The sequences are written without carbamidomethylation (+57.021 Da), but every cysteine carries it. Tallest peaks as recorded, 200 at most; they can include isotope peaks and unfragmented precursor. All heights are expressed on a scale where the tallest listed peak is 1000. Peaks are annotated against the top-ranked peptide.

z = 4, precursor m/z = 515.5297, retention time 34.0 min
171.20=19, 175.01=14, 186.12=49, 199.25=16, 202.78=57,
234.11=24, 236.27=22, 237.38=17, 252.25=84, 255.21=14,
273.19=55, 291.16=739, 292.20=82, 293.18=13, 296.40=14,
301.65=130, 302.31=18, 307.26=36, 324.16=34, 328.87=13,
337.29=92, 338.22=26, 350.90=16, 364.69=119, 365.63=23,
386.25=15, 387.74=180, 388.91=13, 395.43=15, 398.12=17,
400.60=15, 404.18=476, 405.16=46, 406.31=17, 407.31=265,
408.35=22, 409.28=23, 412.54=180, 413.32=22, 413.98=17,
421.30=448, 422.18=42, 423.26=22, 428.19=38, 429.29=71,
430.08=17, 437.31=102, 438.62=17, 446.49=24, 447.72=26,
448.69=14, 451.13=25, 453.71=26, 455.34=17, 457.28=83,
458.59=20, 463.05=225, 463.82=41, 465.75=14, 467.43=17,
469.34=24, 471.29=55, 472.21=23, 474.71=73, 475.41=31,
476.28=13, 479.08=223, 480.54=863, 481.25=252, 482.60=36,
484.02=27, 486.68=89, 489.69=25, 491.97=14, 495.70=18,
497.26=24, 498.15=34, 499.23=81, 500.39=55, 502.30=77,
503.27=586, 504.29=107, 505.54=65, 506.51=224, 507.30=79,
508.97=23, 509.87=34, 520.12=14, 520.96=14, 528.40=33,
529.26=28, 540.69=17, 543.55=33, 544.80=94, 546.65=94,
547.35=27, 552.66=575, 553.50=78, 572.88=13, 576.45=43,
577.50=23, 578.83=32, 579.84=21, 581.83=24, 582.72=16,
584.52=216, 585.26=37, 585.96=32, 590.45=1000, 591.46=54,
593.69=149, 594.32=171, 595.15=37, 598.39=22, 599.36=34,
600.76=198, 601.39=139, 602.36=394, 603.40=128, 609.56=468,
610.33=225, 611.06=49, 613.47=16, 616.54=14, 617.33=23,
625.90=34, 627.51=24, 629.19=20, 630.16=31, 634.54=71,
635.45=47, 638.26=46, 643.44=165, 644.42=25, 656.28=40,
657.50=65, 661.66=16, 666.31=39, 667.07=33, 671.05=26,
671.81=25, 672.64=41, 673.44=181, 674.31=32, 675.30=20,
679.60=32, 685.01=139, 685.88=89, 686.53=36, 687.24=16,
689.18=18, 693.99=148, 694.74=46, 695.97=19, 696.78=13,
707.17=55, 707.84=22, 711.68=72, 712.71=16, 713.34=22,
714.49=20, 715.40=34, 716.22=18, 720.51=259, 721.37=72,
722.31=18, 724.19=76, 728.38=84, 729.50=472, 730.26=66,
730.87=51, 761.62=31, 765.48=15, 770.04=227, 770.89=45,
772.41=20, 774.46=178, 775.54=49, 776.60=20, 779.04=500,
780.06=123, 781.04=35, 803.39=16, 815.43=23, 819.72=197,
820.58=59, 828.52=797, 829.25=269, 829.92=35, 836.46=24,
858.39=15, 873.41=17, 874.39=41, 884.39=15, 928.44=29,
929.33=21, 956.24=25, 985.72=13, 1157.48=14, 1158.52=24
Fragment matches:
* 234.11 = y2
* 291.16 = y3
* 404.18 = y4
* 503.27 = y5
* 252.25 = y5++
* 602.36 = y6
* 301.65 = y6++
* 673.44 = y7
* 337.29 = y7++
* 774.46 = y8
* 387.74 = y8++
* 437.31 = y9++
* 552.66 = y11++
* 609.56 = y12++
* 186.12 = b2
* 428.19 = b4
* 499.23 = b5
* 728.38 = b7
* 364.69 = b7++
* 421.30 = b8++
* 593.69 = b11++
* 643.44 = b12++
* 693.99 = b13++
* 729.50 = b14++
* 779.04 = b15++
* 828.52 = b16++
* 600.76 = y12-H2O++
* 481.25 = b5-H2O
* 685.01 = b13-H2O++
* 720.51 = b14-H2O++
* 770.04 = b15-H2O++
* 405.16 = y4 13C
* 504.29 = y5 13C
* 603.40 = y6 13C
* 674.31 = y7 13C
* 775.54 = y8 13C
Sequence: GKELANDLDTEVTAVVLGSK
Estimated confidence: secure
Lower-ranked matches: none
Theoretical neutral mass: 2058.0845 Da | Precursor mass error: +2.5 ppm | Intensity explained: 49% | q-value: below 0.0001 | Precursor neutral mass: 2058.090 Da | Residues whose order the peaks leave open: G1-K2, E3-L4, N6-D7, T10-E11, S19-K20

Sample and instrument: Source species: Eubacterium limosum. Experimental condition: strain: ATCC 8486; genome: CP019962.1; material: cells; treatment: gamma-butyrobetaine as growth substrate; dose: 50 mM; medium: defined anaerobic low salt medium. Proteolysis was carried out with trypsin. Data acquired on Orbitrap Fusion. Fragment masses are of low resolution, good to about 0.5 m/z.